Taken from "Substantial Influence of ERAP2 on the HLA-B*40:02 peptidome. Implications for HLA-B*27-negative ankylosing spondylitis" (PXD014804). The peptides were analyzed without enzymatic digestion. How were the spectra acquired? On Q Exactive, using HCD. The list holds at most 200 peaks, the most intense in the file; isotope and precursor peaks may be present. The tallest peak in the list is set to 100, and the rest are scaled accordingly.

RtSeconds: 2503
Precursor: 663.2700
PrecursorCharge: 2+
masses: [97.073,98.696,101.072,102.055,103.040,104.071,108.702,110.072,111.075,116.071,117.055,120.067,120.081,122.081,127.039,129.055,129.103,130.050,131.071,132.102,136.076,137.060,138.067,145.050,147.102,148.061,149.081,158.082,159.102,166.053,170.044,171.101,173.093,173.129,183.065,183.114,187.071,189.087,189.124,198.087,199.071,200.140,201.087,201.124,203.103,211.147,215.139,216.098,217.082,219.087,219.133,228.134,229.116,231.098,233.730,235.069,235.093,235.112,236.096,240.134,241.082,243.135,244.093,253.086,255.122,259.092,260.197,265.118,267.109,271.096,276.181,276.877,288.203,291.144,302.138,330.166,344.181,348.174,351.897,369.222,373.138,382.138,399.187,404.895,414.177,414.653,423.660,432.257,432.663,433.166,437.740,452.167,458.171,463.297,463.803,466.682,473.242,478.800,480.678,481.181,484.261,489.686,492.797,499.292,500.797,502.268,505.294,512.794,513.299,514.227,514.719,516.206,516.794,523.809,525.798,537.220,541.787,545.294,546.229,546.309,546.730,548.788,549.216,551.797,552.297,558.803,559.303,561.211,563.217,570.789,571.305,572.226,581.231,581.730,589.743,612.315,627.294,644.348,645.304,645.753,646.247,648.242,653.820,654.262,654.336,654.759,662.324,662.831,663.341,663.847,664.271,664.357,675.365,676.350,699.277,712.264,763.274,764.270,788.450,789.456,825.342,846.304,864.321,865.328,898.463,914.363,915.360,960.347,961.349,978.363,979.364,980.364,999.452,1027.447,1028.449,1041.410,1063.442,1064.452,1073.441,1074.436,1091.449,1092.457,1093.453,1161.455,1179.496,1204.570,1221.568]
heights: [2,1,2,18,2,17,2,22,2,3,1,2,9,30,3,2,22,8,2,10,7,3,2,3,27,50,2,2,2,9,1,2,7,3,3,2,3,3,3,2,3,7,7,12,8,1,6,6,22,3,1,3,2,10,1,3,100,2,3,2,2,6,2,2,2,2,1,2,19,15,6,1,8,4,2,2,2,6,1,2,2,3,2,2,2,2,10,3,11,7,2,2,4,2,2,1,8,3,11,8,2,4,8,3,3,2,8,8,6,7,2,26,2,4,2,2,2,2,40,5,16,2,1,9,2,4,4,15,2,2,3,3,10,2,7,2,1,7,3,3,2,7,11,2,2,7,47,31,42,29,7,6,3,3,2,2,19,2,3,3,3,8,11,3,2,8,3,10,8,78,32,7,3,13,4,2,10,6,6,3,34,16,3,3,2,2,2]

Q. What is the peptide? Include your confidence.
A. {"HEFM[Oxidation]SDTNLSE": 0.99}

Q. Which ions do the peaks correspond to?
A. 102.055 = imm(E) | 110.072 = imm(H) | 111.075 = imm(H) M+1 | 120.081 = imm(F) | 130.050 = y_1-H2O | 148.061 = y_1 | 173.129 = internal LS-CO | 183.114 = internal LS-H2O | 198.087 = internal TN-H2O | 200.140 = internal NL-CO | 201.124 = internal LS | 216.098 = internal TN | 217.082 = y_2-H2O | 228.134 = internal NL | 235.093 = y_2 | 236.096 = y_2 M+1 | 267.109 = b_2 | 330.166 = y_3-H2O | 348.174 = y_3 | 373.138 = b_6-H2O++ | 382.138 = b_6++ | 414.177 = b_3 | 423.660 = b_7-H2O++ | 432.663 = b_7++ | 433.166 = b_7++ M+1 | 480.678 = b_8-H2O++ | 481.181 = b_8-H2O++ M+1 | 489.686 = b_8++ | 537.220 = b_9-H2O++ | 546.229 = b_9++ | 546.730 = b_9++ M+1 | 561.211 = b_4 | 581.231 = b_10-NH3++ | 581.730 = b_10-NH3++ M+1 | 589.743 = b_10++ | 648.242 = b_5 | 654.262 = precursor-H2O++ | 654.759 = precursor-NH3++ | 699.277 = b_6-CH4SO | 763.274 = b_6 | 846.304 = b_7-H2O | 864.321 = b_7 | 865.328 = b_7 M+1 | 914.363 = b_8-CH4SO | 915.360 = b_8-CH4SO M+1 | 960.347 = b_8-H2O | 961.349 = b_8-H2O M+1 | 978.363 = b_8 | 979.364 = b_8 M+1 | 980.364 = b_8 M+2 | 1027.447 = b_9-CH4SO | 1028.449 = b_9-CH4SO M+1 | 1041.410 = y_9-H2O | 1073.441 = b_9-H2O | 1074.436 = b_9-H2O M+1 | 1091.449 = b_9 | 1092.457 = b_9 M+1 | 1093.453 = b_9 M+2 | 1161.455 = b_10-NH3